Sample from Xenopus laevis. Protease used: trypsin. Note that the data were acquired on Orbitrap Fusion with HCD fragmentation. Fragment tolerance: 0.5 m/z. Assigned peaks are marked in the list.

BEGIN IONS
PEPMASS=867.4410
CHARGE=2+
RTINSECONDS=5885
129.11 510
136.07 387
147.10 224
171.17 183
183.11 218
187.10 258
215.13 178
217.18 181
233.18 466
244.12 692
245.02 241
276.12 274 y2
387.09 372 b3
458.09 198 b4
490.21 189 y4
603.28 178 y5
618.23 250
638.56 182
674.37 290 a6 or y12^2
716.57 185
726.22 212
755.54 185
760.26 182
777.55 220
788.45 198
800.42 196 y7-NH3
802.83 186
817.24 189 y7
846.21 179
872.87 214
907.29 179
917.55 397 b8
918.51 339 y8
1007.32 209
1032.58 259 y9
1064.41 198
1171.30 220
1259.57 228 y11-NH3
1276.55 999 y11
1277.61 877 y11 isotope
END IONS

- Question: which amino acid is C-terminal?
  The residue is arginine (R).

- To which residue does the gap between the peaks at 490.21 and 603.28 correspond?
  Difference 113.07, in line with leucine or isoleucine (L/I) (residue mass 113.08).

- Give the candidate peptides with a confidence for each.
  1) [Acetyl]-TDQAPFNTDVITLTR (prob. 0.99)

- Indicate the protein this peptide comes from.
  Fructose-1,6-bisphosphatase 1 (fbp1.L, Q7SZA0), residues 2 to 16 (not unique: other genes encoding it, 2).

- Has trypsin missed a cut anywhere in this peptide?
  No.

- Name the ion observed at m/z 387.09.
  What appears at m/z 387.09 is b3, namely the first 3 residues (TDQ), charge 1+.

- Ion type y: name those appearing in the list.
  y2, y4, y5, y7, y8, y9 and y11.